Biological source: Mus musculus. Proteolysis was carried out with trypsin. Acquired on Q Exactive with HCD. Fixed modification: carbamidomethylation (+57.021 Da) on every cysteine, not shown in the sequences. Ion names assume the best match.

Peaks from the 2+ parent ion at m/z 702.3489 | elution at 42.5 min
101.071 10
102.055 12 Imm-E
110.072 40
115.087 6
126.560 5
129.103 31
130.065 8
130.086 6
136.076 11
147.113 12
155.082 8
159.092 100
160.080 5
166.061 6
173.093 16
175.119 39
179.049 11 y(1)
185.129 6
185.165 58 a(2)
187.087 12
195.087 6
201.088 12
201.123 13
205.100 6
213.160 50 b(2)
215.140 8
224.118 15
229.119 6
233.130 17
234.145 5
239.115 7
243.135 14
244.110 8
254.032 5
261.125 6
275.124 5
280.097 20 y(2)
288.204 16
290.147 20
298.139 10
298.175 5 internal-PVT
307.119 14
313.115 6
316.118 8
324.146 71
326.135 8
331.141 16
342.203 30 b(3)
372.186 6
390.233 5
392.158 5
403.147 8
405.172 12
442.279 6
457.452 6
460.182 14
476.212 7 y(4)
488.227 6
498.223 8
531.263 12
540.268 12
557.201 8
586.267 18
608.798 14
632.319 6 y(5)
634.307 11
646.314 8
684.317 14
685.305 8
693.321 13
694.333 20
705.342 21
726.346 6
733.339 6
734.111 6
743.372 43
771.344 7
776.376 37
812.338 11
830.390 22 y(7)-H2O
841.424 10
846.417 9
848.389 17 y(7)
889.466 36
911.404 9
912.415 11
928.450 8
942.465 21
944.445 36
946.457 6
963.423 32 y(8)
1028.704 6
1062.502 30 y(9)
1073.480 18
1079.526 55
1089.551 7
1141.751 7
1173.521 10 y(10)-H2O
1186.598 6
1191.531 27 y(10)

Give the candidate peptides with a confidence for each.
* VLEVDSERPVTC (very high, 99%)

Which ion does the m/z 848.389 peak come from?
The ion observed at m/z 848.389 is y(7). It represents the last 7 residues (SERPVTC), charge 1+.

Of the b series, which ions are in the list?
b2 and b3.

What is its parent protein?
Intercellular adhesion molecule 5 (Icam5, Q60625), residues 238 to 249.